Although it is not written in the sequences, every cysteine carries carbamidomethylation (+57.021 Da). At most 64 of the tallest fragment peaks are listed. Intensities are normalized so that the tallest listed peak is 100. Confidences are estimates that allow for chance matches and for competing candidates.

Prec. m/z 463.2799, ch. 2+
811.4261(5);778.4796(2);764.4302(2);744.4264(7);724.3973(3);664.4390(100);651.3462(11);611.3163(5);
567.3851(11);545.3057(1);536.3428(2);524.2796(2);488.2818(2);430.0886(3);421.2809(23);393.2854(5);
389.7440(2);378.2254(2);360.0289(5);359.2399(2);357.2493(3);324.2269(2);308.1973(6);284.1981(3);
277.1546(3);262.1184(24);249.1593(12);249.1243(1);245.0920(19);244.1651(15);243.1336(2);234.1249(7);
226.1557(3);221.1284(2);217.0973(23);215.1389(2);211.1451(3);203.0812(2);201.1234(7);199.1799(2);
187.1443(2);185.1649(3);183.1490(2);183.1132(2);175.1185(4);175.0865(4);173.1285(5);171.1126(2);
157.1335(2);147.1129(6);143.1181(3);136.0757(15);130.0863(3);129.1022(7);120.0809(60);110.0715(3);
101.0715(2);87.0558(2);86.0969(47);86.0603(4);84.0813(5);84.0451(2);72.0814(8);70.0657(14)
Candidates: {"FNPPIIPK": 0.99}
Modifications: none
Chemical formula: C46H72N10O10
Theoretical neutral mass: 924.5433 Da
Backbone bonds with an ion: 6 of 7
Observed mass: 924.545 Da
Residues whose order the peaks leave open: P4-I5
Peaks accounted for:
811.4261(5) = unassigned;778.4796(2) = y7;764.4302(2) = unassigned;744.4264(7) = unassigned;724.3973(3) = unassigned;664.4390(100) = y6;651.3462(11) = unassigned;611.3163(5) = unassigned;
567.3851(11) = y5;545.3057(1) = unassigned;536.3428(2) = unassigned;524.2796(2) = unassigned;488.2818(2) = unassigned;430.0886(3) = unassigned;421.2809(23) = internal PPII;393.2854(5) = unassigned;
389.7440(2) = y7 2+;378.2254(2) = unassigned;360.0289(5) = unassigned;359.2399(2) = unassigned;357.2493(3) = y3;324.2269(2) = internal PII;308.1973(6) = internal PPI;284.1981(3) = y5 2+;
277.1546(3) = unassigned;262.1184(24) = b2;249.1593(12) = unassigned;249.1243(1) = unassigned;245.0920(19) = b2-NH3;244.1651(15) = y2;243.1336(2) = unassigned;234.1249(7) = a2;
226.1557(3) = y2-H2O;221.1284(2) = unassigned;217.0973(23) = unassigned;215.1389(2) = unassigned;211.1451(3) = internal PI;203.0812(2) = unassigned;201.1234(7) = unassigned;199.1799(2) = unassigned;
187.1443(2) = unassigned;185.1649(3) = unassigned;183.1490(2) = internal PI-CO;183.1132(2) = unassigned;175.1185(4) = unassigned;175.0865(4) = unassigned;173.1285(5) = unassigned;171.1126(2) = unassigned;
157.1335(2) = unassigned;147.1129(6) = y1;143.1181(3) = unassigned;136.0757(15) = unassigned;130.0863(3) = y1-NH3;129.1022(7) = y1-H2O;120.0809(60) = Imm-F;110.0715(3) = unassigned;
101.0715(2) = unassigned;87.0558(2) = Imm-N;86.0969(47) = Imm-L/I;86.0603(4) = unassigned;84.0813(5) = Imm-K-NH3;84.0451(2) = unassigned;72.0814(8) = unassigned;70.0657(14) = Imm-P

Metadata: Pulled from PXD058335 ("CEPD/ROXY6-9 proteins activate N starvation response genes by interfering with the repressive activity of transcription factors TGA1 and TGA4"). The biological material was derived from Arabidopsis thaliana. The proteins underwent trypsin digestion. Spectra were acquired on Q Exactive HF. The peak lists were processed by MaxQuant, which moves fragments of known charge to their 1+ m/z.